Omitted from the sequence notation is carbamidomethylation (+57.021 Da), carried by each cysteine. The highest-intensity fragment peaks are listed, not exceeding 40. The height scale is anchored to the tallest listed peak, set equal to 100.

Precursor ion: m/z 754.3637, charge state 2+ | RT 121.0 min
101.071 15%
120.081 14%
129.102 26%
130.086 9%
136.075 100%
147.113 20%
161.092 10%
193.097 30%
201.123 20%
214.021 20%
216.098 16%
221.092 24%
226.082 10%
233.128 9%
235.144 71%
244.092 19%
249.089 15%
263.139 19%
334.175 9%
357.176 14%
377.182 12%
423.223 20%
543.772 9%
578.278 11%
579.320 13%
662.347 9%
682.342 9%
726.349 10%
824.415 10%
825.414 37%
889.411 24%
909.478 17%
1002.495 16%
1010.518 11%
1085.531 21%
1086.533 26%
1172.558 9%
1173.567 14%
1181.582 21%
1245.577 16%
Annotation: y1+ +K 147.113 | y3+ +FE 423.223 | y6+ +M[+15.9949]GV 726.349 | y7+ +Y 889.411 | y8+ +L 1002.495 | y10+ +NE 1245.577 | b2+ +YV 263.139 | b3+ +N 377.182 | y1-H2O+ 129.102 | y1-NH3+ 130.086 | y6-CH4SO+ 662.347 | y7-CH4SO+ 825.414 | y10-CH4SO+ 1181.582 | a2+ 235.144 | internal NE-CO 216.098 | internal NE-H2O 226.082 | internal NE 244.092 | internal NEL 357.176 | imm. F 120.081 | imm. Y 136.075
First choice: YVNELYM[+15.9949]GVFEK (prob. 99%)
Mods: oxidation on M7
Formula: C70H102N14O21S
Calculated monoisotopic mass: 1506.7065 Da
Precursor mass error: +4.2 ppm
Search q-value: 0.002
Measured neutral mass: 1506.713 Da

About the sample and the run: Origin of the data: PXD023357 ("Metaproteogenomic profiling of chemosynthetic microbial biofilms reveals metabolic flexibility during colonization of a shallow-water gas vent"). Protease: trypsin.